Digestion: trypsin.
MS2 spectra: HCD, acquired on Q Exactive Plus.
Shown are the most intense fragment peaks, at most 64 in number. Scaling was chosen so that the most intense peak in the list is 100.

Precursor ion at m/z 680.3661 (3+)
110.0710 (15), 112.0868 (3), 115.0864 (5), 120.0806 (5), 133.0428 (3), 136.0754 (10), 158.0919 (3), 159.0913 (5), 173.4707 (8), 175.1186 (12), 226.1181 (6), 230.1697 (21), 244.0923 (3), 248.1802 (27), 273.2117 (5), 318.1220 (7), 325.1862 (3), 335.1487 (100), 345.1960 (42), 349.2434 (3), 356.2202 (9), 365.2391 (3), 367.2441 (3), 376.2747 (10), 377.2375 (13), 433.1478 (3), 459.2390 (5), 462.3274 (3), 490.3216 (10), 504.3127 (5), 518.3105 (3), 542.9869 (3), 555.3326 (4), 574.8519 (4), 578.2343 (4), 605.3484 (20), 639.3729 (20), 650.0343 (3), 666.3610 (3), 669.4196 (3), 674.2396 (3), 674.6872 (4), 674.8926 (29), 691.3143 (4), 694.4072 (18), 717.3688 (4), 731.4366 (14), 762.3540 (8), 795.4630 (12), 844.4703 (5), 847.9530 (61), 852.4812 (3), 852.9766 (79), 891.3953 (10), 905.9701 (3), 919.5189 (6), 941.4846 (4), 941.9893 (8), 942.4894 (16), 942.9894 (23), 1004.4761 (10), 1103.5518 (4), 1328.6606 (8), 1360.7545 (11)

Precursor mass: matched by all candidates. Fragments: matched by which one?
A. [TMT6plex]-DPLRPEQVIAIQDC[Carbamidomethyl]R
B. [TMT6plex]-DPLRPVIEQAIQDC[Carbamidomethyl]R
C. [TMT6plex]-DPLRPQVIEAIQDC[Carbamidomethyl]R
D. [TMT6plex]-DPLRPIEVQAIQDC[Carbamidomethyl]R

C
b and y ions matched in the spectrum: 15 for A, 15 for B, 20 for C and 15 for D.

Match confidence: very strong
Ions assigned: y1 +R (175.1186); y2 +C[Carbamidomethyl] (335.1487); y4 +QD (578.2343); y5 +I (691.3143); y6 +A (762.3540); y7 +E (891.3953); y8 +I (1004.4761); y9 +V (1103.5518); y11 +PQ (1328.6606); y14(2+) +PLR (847.9530); b1 +[TMT6plex]-D (345.1960); b3 +PL (555.3326); b4(2+) +R (356.2202); b7(2+) +PQV (518.3105); b8(2+) +I (574.8519); b9(2+) +E (639.3729); b10(2+) +A (674.8926); b11(2+) +I (731.4366); b12(2+) +Q (795.4630); b13(2+) +D (852.9766); y1-NH3 (158.0919); y2-NH3 (318.1220); y3-NH3 (433.1478); b4-NH3 (694.4072); b6-NH3 (919.5189); b13-NH3(2+) (844.4703); parent-NH3(3+) (674.6872); int. PQ (226.1181); int. QD (244.0923); int. PQV (325.1862); int. PLR (367.2441); R-NH3 immonium (112.0868); C(cam) immonium (133.0428); intact tag (230.1697)